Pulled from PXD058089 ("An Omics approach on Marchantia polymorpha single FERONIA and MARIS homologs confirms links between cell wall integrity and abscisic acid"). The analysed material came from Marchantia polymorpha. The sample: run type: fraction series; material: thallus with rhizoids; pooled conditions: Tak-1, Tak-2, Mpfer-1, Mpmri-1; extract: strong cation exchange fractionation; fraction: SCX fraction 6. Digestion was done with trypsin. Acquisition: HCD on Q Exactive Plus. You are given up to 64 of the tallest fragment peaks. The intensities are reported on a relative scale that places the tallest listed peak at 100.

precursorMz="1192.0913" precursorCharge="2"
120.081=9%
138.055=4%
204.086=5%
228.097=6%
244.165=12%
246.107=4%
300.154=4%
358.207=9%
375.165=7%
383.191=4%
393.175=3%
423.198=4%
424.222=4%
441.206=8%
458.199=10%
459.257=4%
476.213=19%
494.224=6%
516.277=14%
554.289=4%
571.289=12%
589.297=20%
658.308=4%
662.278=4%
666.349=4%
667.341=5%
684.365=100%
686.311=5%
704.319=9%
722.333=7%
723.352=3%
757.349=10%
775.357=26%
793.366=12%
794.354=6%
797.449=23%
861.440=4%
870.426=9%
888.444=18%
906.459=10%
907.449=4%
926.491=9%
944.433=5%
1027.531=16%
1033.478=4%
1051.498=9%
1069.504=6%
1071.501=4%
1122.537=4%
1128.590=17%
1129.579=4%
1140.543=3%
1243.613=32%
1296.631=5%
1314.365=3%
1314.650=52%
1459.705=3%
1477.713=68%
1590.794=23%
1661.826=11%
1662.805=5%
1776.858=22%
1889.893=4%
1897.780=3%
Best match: SGTFTIDALYADTTELPAGTNPK
Estimated confidence: confident
Modified residues: none
Theoretical neutral mass: 2382.1591 Da
Intensity explained: 82%
Bond coverage: 18 of 22
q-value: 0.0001
Source protein: Uncharacterized protein (AXG93_209s1180, A0A176VHK3)
Organism: Marchantia polymorpha
Observed mass: 2382.168 Da
Order taken from the database: S1-T3, P17-A18, P22-K23
Identified fragments: 684.37 = y7 | 1477.71 = y14 | 1314.65 = y13 | 1243.61 = y12 | 775.36 = b8-H2O | 1590.79 = y15 | 797.45 = y8 | 1776.86 = y17 | 589.30 = b6-H2O | 476.21 = b5-H2O | 888.44 = b9-H2O | 1128.59 = y11 | 1027.53 = y10 | 516.28 = y5 | 244.17 = y2 | 793.37 = b8 | 1661.83 = y16 | 906.46 = b9 | 926.49 = y9 | 120.08 = imm. F | 704.32 = b7-H2O | 358.21 = y3 | 1051.50 = b10-H2O | 441.21 = int PAGTN | 375.17 = b4-H2O | 722.33 = b7 | 494.22 = b5 | 228.10 = b3-H2O | 667.34 = y7-NH3 | 1296.63 = y13-H2O | 246.11 = b3 | 666.35 = y7-H2O | 459.26 = y4 | 300.15 = int IDA | 1122.54 = b11-H2O | 1459.71 = y14-H2O | 393.18 = b4 | 1140.54 = b11